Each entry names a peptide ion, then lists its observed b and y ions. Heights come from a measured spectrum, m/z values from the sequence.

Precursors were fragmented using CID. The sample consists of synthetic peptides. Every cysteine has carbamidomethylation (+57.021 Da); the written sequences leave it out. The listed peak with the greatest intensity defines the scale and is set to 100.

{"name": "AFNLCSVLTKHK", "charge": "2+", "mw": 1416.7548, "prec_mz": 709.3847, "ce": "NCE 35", "mz_array": [972.530, 600.332, 812.499, 626.398, 513.314, 636.332, 673.866, 1085.614, 333.156, 284.172, 446.240, 606.270, 693.302, 1006.503, 543.310, 725.467, 792.371, 905.455, 1199.656, 412.267, 219.113, 567.802, 1134.598, 1271.656, 363.237, 486.768], "intensity_array": [100, 78, 58, 44, 38, 31, 31, 29, 27, 22, 22, 20, 20, 18, 16, 16, 13, 13, 13, 11, 9, 9, 9, 9, 2, 2], "assignment": ["y8", "y10^2", "y7", "y5", "y4", "b11^2", "y11^2", "y9", "b3", "y2", "b4", "b5", "b6", "b9", "y9^2", "y6", "b7", "b8", "y10", "y3", "b2", "b10^2", "b10", "b11", "y6^2", "y8^2"]}

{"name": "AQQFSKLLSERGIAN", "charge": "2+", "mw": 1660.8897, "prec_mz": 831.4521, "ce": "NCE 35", "mz_array": [729.907, 746.379, 972.547, 765.425, 859.463, 803.441, 1187.674, 916.525, 659.347, 731.904, 1100.642, 644.854, 1334.743, 475.230, 530.305, 328.162, 1132.600, 562.262, 673.365, 690.357, 795.934, 1003.557, 1462.801, 667.875, 1288.701, 594.341], "intensity_array": [100, 97, 97, 88, 85, 58, 58, 55, 52, 45, 36, 33, 33, 24, 24, 21, 21, 18, 15, 12, 12, 12, 12, 9, 9, 3], "assignment": ["b13^2", "y7", "y9", "b14^2", "y8", "b7", "y11", "b8", "y6", "y13^2", "y10", "b11^2", "y12", "b4", "y5", "b3", "b10", "b5", "b12^2", "b6", "y14^2", "b9", "y13", "y12^2", "b11", "y11^2"]}

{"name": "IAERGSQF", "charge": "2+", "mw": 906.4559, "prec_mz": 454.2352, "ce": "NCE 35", "mz_array": [742.384, 723.342, 371.696, 166.086, 185.128, 794.379, 614.326, 470.272, 594.299, 294.145, 307.666, 438.198, 527.294, 314.171, 381.177, 397.693, 297.653], "intensity_array": [100, 71, 58, 47, 27, 27, 24, 14, 12, 9, 5, 5, 5, 4, 4, 4, 2], "assignment": ["b7", "y6", "b7^2", "y1", "b2", "y7", "b6", "b4", "y5", "y2", "b6^2", "y4", "b5", "b3", "y3", "y7^2", "y5^2"]}